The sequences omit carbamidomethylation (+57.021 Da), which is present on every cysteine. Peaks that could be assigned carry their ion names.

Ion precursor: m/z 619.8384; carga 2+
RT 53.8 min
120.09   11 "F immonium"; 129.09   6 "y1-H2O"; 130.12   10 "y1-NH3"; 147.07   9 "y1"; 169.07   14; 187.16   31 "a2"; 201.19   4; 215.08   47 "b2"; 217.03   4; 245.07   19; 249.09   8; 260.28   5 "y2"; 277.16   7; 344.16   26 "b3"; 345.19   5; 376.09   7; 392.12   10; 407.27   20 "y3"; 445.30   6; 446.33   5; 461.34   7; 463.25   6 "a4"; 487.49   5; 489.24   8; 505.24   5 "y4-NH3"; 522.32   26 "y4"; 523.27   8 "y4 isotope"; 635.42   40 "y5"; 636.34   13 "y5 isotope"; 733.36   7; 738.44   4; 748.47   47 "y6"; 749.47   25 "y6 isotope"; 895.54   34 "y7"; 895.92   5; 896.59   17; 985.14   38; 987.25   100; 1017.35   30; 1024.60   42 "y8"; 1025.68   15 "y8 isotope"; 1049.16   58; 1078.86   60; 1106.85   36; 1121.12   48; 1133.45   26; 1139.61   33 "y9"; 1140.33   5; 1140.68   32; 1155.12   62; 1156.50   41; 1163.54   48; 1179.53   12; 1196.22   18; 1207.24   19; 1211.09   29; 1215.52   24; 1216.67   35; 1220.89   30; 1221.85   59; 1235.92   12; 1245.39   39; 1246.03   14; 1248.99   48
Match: VDEFLLDFLK (prob. 0.99)
Modifications: none; Calculated monoisotopic mass: 1237.6594 Da; Share of listed intensity explained: 30%; From protein: Protein GrpE (Nmar_0095, A9A134); Taxon: Nitrosopumilus maritimus; Stretches of unproven order: none

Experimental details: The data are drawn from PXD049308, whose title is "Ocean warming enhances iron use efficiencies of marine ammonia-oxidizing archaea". The sample derives from Nitrosopumilus maritimus SCM1. Experimental condition: strain: SCM1; material: whole cells; medium: trace metal clean medium with 1 mM ammonia. The digesting enzyme was trypsin. Instrument = Orbitrap Fusion. Fragment m/z values are accurate only to about 0.5.